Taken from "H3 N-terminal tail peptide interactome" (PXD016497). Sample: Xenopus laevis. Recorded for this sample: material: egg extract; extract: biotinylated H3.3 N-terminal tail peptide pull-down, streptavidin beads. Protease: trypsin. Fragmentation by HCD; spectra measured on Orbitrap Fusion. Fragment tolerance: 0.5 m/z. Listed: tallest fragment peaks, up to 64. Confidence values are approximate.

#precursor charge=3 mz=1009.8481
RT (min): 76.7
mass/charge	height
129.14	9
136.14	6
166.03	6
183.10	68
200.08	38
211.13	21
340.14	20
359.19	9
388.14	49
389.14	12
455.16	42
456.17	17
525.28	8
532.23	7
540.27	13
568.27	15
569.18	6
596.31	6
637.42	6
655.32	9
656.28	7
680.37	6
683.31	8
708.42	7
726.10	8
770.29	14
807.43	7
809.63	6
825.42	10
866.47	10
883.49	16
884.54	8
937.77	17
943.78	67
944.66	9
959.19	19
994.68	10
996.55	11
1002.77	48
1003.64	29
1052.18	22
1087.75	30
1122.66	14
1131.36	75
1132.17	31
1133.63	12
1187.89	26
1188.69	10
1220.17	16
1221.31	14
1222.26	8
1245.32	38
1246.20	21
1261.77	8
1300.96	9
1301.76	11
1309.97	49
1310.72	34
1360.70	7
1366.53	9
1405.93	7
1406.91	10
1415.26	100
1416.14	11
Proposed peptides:
#1 AQPIEDISAVSWNQQVQHILSSAHPSGK | 0.99
Mods: none; Formula: C132H207N39O43; Precursor mass error: +0.5 ppm; Intensity explained: 54%; Residues the ladder does not order: A1-Q2, W12-Q15, P25-K28
Matched peaks: y4+ at 388.14; y5+ at 525.28; y6+ at 596.31; y7+ at 683.31; y8+ at 770.29; y9+ at 883.49; y10+ at 996.55; y11+ at 1133.63; y12+ at 1261.77; y13+ at 1360.70; y17++ at 959.19; y18++ at 1002.77; y19++ at 1052.18; y20++ at 1087.75; y21++ at 1131.36; y22++ at 1187.89; y23++ at 1245.32; y24++ at 1309.97; y25++ at 1366.53; y26+++ at 943.78; b2+ at 200.08; y1-H2O+ at 129.14; y26-H2O++ at 1405.93; b2-NH3+ at 183.10; b6-NH3+ at 637.42; b15-H2O++ at 825.42; y4+ isotope at 389.14; y9+ isotope at 884.54